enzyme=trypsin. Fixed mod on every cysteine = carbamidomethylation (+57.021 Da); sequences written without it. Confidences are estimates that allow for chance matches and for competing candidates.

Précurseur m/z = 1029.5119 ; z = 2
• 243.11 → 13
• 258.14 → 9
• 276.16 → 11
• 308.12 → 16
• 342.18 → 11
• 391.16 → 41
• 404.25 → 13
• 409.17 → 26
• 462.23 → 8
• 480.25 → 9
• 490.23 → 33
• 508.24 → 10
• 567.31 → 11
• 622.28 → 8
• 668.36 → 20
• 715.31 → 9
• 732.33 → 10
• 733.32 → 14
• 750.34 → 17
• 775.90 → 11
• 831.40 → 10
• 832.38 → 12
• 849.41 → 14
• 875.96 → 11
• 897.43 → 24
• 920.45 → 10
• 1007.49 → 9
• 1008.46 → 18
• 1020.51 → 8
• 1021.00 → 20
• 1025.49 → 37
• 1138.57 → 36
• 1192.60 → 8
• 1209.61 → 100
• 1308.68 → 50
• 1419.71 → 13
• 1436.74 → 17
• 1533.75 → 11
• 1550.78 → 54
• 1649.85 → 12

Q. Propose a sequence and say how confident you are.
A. SGYTVNQVAIQNDTYKEK
Confidence: confident, 99%

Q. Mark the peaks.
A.
276.16,y2
404.25,y3
567.31,y4
668.36,y5
897.43,y7
1025.49,y8
1138.57,y9
1209.61,y10
1308.68,y11
1436.74,y12
1550.78,y13
775.90,y13 2+
1649.85,y14
875.96,y15 2+
308.12,b3
409.17,b4
508.24,b5
622.28,b6
750.34,b7
849.41,b8
920.45,b9
258.14,y2-H2O
1007.49,y8-H2O
1008.46,y8-NH3
1419.71,y12-NH3
1533.75,y13-NH3
391.16,b4-H2O
490.23,b5-H2O
732.33,b7-H2O
733.32,b7-NH3
831.40,b8-H2O
832.38,b8-NH3
480.25,a5
1020.51,p-H2O 2+
1021.00,p-NH3 2+
243.11,int NQ
342.18,int VNQ

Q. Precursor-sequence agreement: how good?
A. Compared with the calculated m/z (1029.5106), the error amounts to +1.3 ppm.